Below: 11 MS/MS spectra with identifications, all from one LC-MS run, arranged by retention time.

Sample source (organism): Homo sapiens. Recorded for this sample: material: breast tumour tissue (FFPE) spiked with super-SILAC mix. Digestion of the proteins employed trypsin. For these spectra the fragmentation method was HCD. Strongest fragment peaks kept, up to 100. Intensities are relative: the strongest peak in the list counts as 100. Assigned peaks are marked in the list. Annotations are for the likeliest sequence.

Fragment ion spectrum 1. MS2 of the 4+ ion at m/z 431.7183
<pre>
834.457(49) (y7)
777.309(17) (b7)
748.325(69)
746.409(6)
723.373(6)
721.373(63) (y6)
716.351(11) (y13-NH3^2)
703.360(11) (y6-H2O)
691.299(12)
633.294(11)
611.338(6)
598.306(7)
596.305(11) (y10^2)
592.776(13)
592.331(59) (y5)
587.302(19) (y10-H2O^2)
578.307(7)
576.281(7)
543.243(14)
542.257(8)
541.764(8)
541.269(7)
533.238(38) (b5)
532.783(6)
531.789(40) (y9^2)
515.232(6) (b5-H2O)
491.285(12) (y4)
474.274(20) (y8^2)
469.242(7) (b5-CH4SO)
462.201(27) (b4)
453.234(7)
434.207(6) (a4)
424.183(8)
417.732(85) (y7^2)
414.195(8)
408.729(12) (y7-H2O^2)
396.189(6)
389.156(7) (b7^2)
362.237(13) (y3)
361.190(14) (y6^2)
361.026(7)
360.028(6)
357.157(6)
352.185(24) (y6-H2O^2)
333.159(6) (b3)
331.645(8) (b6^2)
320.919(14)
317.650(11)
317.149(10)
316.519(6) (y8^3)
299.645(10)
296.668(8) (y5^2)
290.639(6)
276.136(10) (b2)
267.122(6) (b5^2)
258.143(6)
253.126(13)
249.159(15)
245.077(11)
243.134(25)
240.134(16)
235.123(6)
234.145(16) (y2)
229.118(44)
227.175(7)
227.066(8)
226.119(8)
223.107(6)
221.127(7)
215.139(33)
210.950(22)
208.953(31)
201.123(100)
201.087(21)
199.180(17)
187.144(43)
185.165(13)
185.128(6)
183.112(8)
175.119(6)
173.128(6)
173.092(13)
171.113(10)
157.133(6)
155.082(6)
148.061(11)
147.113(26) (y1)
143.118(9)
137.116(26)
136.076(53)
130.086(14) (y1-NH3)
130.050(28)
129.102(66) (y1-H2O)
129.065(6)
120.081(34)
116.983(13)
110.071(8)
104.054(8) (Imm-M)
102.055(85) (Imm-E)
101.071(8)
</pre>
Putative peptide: M[+15.9949]KGEAEDILETEKSK
Certainty: near certain
Modified residues: oxidation on M1; Molecular formula: C71H122N18O29S; Protein: Plasminogen receptor (KT) (PLGRKT, Q9HBL7); Residues: 106-120; Neutral mass: 1722.844 Da

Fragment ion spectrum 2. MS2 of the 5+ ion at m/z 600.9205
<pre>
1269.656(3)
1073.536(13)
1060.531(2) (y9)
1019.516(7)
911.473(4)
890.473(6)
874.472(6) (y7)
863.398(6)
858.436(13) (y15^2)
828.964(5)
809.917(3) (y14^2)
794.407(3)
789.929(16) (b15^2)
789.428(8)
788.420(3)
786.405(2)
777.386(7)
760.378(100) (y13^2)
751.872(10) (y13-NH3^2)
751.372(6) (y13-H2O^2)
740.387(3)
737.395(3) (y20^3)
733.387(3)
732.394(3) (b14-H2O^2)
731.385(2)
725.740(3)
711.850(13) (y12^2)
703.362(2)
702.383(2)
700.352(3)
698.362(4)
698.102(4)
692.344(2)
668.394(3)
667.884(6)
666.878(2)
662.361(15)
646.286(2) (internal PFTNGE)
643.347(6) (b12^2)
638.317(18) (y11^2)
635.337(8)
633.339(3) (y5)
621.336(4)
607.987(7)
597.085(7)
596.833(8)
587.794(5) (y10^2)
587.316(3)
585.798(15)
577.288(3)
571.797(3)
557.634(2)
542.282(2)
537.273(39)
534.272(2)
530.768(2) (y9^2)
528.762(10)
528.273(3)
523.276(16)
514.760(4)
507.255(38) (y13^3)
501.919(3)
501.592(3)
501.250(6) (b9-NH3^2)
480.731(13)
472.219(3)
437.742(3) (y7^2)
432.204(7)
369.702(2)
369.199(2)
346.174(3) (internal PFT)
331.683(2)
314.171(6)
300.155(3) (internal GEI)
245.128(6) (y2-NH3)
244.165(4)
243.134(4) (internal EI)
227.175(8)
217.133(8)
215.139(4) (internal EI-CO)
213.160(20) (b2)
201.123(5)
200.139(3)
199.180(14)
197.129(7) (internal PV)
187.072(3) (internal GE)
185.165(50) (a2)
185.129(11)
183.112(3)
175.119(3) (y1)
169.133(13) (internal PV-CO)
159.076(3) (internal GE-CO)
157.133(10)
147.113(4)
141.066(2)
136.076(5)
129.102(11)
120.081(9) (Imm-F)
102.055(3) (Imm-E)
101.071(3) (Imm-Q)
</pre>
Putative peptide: VIPSQEHLNGPLPVPFTNGEIQKENSR
Certainty: very likely
Modified residues: none; Molecular formula: C132H210N38O42; Protein: Na(+)/H(+) exchange regulatory cofactor NHE-RF1 (NHERF1, O14745); Residues: 244-270; Neutral mass: 2999.566 Da

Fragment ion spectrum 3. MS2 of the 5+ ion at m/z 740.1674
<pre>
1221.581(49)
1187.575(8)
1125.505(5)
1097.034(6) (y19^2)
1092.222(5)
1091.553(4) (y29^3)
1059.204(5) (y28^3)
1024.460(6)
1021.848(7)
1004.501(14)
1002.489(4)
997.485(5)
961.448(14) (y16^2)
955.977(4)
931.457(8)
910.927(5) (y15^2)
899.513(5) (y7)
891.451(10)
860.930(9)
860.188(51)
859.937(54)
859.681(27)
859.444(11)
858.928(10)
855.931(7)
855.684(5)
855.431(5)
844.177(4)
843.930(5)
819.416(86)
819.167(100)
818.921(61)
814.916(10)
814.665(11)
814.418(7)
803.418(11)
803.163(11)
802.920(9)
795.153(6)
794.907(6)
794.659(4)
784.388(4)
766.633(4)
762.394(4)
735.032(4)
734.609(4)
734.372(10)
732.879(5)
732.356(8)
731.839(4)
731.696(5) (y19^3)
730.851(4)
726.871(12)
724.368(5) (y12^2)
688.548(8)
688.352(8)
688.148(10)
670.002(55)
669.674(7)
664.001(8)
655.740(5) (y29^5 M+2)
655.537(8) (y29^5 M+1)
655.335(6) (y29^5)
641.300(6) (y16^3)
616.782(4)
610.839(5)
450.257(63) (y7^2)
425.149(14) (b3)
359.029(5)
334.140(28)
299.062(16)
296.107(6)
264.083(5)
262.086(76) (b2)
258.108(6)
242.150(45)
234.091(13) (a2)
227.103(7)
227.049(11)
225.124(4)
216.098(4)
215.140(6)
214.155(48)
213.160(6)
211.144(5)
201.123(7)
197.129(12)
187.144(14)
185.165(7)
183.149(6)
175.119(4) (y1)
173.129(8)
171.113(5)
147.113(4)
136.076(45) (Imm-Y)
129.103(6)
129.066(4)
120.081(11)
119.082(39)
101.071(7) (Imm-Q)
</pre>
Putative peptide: TC[+57.0215]YPLESRPSLSLGTITDEEM[+15.9949]KTGDPQETLRR
Certainty: very likely
Modified residues: carbamidomethylation on C2 and oxidation on M21; Molecular formula: C154H254N44O57S2; Protein: Nuclear mitotic apparatus protein 1 (NUMA1, Q14980); Residues: 1936-1967; Neutral mass: 3695.801 Da

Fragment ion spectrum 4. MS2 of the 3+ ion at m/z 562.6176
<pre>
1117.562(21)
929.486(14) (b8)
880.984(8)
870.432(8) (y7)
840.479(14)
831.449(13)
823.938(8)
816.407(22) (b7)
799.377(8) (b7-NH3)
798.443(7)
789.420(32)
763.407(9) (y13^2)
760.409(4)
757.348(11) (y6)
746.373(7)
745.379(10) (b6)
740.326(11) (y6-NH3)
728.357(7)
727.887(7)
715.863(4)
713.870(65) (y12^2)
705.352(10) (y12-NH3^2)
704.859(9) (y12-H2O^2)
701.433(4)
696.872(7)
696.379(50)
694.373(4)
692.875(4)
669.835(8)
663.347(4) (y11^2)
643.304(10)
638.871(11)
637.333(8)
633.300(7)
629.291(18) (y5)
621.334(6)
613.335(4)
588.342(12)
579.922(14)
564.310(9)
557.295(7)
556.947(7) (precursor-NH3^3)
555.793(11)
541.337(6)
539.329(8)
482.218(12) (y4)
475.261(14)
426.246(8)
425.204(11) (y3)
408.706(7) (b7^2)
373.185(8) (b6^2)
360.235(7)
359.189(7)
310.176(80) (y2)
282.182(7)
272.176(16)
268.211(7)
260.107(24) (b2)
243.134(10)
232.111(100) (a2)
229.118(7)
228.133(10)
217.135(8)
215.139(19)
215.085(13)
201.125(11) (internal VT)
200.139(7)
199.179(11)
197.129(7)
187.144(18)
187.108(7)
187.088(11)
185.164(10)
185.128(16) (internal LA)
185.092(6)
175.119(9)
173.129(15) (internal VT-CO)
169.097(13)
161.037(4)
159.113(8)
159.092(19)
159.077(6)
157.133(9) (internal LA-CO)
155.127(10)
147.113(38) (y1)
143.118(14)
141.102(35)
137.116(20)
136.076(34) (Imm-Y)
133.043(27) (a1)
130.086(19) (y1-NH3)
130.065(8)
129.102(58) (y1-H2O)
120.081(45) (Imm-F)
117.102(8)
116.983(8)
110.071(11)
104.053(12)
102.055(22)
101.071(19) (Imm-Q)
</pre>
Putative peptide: C[+57.0215]VTDRLAIQFGN[+0.9840]YK
Certainty: near certain
Modified residues: carbamidomethylation on C1 and deamidation on N12; Molecular formula: C74H116N20O23S; Protein: Biglycan (BGN, P21810); Residues: 354-367; Neutral mass: 1684.831 Da

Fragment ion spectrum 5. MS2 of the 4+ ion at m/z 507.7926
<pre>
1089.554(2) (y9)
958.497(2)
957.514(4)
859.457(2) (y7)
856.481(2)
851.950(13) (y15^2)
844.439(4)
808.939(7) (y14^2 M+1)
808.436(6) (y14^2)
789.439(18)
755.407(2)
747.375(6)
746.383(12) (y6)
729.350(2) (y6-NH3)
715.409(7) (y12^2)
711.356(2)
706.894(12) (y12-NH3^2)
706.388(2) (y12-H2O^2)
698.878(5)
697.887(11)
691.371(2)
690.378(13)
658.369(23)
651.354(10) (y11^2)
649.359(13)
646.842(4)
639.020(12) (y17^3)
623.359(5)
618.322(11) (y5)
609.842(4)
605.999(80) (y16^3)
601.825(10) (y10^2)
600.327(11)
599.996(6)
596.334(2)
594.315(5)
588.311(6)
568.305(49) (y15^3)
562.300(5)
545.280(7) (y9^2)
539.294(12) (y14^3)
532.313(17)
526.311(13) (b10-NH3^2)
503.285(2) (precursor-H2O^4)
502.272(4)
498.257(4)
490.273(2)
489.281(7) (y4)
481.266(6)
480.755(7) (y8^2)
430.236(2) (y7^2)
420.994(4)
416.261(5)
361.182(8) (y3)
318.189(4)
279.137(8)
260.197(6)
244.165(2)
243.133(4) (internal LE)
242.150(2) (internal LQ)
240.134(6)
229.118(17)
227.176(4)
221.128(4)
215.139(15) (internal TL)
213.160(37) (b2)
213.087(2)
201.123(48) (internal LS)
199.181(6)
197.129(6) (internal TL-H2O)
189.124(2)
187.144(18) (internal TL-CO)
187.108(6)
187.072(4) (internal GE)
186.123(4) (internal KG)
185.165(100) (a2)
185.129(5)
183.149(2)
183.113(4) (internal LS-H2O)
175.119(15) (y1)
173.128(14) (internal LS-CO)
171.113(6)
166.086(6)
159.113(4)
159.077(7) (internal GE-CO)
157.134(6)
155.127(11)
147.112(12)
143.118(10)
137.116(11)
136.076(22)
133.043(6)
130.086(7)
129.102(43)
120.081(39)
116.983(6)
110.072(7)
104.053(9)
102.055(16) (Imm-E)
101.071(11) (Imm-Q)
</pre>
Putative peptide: LVLSGEKVLETLQEKGER
Certainty: near certain
Modified residues: none; Molecular formula: C88H154N24O30; Protein: Glutamate--cysteine ligase catalytic subunit (GCLC, P48506); Residues: 67-84; Neutral mass: 2027.141 Da

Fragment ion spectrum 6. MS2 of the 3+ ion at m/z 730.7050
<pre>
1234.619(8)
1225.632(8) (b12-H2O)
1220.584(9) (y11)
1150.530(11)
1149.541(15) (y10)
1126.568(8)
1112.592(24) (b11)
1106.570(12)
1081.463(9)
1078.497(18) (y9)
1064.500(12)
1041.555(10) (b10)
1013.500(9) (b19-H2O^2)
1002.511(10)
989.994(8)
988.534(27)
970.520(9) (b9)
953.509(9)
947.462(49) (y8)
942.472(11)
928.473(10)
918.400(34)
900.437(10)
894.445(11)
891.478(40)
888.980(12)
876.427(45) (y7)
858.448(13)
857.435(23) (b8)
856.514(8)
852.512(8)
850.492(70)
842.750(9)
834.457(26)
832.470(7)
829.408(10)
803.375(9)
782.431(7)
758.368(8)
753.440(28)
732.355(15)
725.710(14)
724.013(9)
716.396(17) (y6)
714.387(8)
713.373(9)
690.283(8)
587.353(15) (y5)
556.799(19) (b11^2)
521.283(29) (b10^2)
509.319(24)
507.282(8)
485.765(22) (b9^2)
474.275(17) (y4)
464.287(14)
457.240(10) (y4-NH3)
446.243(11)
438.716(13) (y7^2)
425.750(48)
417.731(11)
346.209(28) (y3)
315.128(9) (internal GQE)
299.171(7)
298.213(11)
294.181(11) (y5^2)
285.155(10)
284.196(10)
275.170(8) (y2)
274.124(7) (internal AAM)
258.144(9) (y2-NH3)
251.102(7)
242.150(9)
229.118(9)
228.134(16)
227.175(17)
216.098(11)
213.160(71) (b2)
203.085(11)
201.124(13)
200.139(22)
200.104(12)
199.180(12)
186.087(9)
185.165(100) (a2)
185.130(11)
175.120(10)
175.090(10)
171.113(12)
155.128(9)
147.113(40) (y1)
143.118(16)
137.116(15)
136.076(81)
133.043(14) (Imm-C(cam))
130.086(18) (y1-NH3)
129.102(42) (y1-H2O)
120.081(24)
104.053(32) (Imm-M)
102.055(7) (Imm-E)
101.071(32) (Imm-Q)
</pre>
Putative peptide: VLDSKGQELAAMAC[+57.0215]ELQAQK
Certainty: near certain
Modified residues: carbamidomethylation on C14; Molecular formula: C91H156N26O32S2; Protein: Periplakin (PPL, O60437); Residues: 647-666; Neutral mass: 2189.093 Da

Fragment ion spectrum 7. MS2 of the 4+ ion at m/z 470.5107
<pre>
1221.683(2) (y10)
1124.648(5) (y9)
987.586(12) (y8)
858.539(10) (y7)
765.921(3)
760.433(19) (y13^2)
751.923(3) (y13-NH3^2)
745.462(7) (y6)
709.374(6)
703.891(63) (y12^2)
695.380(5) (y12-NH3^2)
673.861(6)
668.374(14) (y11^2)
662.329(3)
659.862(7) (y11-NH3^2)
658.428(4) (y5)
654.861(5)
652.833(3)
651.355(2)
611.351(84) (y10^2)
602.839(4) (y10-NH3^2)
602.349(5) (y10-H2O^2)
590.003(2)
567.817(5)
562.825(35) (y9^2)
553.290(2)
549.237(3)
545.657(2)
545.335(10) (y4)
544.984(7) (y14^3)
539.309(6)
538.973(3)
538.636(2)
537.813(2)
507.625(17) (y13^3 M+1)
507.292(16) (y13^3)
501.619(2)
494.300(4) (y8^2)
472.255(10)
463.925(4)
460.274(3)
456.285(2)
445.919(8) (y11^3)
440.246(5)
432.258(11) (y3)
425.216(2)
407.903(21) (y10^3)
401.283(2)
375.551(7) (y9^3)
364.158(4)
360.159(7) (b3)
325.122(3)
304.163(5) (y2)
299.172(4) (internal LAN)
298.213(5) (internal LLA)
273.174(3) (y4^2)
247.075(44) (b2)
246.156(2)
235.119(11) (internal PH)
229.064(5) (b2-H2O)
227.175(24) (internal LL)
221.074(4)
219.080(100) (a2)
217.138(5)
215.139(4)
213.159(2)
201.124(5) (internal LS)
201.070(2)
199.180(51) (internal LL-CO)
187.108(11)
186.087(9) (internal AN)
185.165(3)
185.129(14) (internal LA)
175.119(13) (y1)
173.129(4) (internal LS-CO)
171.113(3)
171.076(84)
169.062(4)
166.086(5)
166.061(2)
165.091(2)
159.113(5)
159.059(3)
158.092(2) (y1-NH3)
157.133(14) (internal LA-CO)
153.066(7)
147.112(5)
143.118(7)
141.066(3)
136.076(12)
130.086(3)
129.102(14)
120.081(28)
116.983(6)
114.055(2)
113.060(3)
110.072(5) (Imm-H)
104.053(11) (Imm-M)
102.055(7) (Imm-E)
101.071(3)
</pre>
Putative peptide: DMLLANPHELSLLKER
Certainty: near certain
Modified residues: none; Molecular formula: C82H139N23O25S; Protein: Protein DDI1 homolog 2 (DDI2, Q5TDH0); Residues: 140-155; Neutral mass: 1878.014 Da

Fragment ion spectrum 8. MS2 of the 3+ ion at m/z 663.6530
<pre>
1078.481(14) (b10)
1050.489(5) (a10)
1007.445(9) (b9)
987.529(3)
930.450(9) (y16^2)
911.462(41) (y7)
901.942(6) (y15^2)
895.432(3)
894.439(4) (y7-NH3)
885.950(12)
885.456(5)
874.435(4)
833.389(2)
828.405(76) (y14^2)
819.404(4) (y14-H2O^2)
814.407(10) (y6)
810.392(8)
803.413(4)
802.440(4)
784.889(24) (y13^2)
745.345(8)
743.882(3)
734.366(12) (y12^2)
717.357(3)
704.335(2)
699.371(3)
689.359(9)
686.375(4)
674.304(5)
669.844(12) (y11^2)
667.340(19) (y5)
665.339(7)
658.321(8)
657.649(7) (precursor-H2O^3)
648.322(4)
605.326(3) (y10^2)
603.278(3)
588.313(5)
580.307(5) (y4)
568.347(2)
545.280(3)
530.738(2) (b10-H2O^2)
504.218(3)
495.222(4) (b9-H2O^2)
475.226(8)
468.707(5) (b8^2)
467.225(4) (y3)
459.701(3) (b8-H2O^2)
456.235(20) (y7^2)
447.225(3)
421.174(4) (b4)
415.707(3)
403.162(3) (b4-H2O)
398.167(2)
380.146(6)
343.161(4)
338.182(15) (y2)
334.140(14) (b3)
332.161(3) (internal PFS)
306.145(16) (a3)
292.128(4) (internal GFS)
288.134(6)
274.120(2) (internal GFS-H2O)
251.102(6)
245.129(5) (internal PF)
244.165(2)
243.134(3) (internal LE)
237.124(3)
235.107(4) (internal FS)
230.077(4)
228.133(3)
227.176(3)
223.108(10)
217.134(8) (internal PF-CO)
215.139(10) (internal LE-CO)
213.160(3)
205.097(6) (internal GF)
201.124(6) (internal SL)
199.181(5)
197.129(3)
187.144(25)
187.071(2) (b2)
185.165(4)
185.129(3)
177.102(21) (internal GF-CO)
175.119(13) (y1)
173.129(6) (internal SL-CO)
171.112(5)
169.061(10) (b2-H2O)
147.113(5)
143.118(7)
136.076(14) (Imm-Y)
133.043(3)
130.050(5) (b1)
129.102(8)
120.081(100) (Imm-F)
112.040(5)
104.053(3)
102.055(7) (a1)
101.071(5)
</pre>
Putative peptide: [+42.0106]-SGFSTEERAAPFSLEYR
Certainty: near certain
Modified residues: acetylation on the N-terminus; Molecular formula: C88H129N23O30; Protein: Inorganic pyrophosphatase (PPA1, Q15181); Residues: 2-18; Neutral mass: 1987.937 Da

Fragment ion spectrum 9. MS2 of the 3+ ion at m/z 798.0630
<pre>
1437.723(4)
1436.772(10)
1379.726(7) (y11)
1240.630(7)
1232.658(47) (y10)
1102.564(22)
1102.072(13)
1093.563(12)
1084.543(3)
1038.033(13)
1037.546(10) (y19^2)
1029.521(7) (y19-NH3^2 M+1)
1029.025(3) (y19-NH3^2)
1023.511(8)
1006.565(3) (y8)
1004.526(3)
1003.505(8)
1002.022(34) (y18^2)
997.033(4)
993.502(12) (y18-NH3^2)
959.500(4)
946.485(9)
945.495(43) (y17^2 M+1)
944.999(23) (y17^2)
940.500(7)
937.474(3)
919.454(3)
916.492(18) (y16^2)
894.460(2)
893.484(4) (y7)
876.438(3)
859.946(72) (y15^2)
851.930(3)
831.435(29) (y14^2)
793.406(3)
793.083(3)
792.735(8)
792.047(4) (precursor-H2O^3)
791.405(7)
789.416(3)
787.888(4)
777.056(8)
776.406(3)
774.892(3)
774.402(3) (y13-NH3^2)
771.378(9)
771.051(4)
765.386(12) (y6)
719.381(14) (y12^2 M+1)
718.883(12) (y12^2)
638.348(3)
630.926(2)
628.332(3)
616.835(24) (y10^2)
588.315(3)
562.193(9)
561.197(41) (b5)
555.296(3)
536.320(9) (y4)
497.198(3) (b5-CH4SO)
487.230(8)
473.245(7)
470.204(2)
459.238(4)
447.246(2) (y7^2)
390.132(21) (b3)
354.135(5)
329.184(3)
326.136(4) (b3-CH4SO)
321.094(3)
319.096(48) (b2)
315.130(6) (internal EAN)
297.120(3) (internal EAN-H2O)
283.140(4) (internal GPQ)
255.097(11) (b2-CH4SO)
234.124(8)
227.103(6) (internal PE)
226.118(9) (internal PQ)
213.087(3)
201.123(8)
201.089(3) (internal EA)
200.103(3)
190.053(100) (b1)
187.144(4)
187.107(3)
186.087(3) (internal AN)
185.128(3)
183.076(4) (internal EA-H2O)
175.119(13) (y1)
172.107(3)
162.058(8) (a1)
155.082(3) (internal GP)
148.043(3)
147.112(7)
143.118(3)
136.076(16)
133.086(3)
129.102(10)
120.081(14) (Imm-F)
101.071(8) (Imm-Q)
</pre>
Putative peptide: [+42.0106]-M[+15.9949]EANGLGPQGFPELKNDTFLR
Certainty: near certain
Modified residues: acetylation on the N-terminus and oxidation on M1; Molecular formula: C105H162N28O34S; Protein: Uroporphyrinogen decarboxylase (UROD, P06132); Residues: 1-21; Neutral mass: 2391.167 Da

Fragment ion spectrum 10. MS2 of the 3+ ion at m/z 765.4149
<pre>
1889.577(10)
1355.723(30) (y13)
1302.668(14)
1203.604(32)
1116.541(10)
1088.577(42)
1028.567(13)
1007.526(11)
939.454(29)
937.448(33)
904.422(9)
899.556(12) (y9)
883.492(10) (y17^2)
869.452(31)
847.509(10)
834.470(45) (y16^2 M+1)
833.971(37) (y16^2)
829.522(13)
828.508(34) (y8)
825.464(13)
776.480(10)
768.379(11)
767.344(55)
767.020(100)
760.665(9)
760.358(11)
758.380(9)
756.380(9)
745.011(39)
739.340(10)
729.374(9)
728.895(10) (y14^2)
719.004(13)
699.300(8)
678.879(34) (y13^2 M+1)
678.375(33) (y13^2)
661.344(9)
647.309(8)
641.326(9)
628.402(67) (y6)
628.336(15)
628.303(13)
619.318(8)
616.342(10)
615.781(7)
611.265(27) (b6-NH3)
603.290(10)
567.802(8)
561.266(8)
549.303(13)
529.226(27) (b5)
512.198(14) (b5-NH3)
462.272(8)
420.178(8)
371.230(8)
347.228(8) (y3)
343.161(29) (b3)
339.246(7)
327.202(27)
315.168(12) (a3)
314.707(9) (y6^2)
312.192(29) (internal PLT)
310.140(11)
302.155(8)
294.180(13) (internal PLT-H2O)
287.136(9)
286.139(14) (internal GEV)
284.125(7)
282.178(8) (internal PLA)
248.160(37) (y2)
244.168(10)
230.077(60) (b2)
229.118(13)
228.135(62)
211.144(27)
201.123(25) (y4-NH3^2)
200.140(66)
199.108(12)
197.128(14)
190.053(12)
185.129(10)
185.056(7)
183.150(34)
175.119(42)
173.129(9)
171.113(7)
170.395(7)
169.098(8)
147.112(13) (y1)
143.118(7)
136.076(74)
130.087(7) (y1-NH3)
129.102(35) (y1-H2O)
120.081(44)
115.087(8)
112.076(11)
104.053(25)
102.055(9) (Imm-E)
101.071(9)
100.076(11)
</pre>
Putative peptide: DNLGEVPLTPTEEASLPLAVTK
Certainty: near certain
Modified residues: none; Molecular formula: C101H168N24O36; Protein: Neurobeachin-like protein 2 (NBEAL2, Q6ZNJ1); Residues: 1859-1880; Neutral mass: 2293.223 Da

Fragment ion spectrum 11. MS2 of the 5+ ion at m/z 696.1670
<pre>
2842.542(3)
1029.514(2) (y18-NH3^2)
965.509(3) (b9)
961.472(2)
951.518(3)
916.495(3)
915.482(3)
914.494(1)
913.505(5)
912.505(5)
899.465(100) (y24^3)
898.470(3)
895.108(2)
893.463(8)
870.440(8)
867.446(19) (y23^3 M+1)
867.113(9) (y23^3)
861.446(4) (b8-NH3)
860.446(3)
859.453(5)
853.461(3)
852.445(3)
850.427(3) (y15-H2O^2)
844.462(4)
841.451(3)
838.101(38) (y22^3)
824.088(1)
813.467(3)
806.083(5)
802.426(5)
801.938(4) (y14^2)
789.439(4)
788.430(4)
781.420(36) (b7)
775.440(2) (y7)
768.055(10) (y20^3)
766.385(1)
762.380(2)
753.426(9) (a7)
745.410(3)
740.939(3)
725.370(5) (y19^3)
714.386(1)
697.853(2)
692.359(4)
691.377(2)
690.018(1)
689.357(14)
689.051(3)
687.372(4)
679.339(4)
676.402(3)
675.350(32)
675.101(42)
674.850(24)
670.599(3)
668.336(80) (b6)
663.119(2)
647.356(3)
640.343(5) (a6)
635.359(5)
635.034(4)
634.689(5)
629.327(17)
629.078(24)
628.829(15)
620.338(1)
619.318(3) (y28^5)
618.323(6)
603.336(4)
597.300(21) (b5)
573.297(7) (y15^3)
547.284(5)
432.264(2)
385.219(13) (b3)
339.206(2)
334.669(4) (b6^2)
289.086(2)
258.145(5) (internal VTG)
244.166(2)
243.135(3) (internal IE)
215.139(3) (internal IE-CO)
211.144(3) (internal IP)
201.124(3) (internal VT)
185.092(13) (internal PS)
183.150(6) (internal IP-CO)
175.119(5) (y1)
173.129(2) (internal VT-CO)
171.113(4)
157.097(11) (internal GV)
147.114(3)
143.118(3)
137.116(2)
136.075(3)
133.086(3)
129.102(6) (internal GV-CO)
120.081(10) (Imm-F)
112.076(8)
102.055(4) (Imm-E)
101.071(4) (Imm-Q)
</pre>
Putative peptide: RLDPDAIPSPIQVIEDDRNNRGTEPFVTGVR
Certainty: very likely
Modified residues: none; Molecular formula: C149H242N46O50; Protein: Protein transport protein Sec24C (SEC24C, P53992); Residues: 320-350; Neutral mass: 3475.799 Da